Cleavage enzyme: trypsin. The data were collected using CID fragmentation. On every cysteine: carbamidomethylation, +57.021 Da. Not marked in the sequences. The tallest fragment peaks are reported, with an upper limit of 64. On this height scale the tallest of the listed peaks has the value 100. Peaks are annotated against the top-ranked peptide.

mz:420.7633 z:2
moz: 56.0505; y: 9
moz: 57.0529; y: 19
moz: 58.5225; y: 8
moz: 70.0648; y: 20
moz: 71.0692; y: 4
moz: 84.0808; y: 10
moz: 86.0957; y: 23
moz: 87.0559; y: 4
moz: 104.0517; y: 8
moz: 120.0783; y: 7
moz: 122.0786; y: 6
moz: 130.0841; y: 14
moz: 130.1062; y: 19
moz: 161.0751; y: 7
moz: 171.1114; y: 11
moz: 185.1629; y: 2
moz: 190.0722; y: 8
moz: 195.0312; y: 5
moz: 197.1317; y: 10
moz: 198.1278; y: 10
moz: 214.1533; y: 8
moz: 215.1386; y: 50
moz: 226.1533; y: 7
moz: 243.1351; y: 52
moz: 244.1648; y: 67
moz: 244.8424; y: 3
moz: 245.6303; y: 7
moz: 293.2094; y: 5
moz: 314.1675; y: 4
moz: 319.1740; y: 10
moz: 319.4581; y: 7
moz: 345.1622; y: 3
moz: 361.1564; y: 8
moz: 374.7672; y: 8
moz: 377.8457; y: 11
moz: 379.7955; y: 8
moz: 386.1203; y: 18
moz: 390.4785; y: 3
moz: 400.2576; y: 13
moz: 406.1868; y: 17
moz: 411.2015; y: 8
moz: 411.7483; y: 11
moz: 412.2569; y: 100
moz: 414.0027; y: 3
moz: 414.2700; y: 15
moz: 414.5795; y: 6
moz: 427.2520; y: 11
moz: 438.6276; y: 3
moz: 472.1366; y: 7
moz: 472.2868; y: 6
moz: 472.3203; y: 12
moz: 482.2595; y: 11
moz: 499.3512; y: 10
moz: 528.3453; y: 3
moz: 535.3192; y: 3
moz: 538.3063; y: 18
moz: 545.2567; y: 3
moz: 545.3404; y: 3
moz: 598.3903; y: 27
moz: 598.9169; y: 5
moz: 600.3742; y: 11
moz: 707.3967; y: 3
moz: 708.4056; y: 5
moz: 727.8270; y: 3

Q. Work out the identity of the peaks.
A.
imm P	70.06
imm P iso1	71.07
imm K-NH3	84.08
imm L/I	86.10
y1-NH3	130.08
VA internal	171.11
a2	215.14
y2-H2O	226.15
b2	243.14
y2	244.16
b3	314.17
y4	414.27
b4	427.25
y6	598.39

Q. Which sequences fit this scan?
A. LEAIVAPK [good, 85%]